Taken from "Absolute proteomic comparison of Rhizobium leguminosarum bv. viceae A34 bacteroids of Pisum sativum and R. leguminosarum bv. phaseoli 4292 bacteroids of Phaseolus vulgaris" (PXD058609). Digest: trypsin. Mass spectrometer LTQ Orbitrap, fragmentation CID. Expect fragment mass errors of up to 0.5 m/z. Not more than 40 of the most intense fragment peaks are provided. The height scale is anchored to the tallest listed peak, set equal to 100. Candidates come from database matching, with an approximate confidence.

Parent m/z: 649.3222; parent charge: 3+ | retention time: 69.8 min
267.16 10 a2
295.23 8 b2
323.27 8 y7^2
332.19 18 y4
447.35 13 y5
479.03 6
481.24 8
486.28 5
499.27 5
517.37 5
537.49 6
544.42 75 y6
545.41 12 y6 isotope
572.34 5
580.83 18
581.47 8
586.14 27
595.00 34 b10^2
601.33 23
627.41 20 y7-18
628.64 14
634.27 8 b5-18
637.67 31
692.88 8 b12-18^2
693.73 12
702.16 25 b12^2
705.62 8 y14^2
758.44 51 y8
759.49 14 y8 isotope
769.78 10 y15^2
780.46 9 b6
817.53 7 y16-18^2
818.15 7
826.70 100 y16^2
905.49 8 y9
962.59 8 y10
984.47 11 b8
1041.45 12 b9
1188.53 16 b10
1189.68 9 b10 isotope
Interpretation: FFNQDKGFGFITPDGGAK (very strong)
Modified residues: none | Monoisotopic mass: 1944.9370 Da | Precursor error: +4.0 ppm | Intensity explained: 74% | Protein match: Cold-shock protein (E0H31_01505, A0A1Q8H705) | Residues: 9-26 | Observed mass: 1944.945 Da | Order not shown by the fragments: D5-K6, G7-F8, G15-K18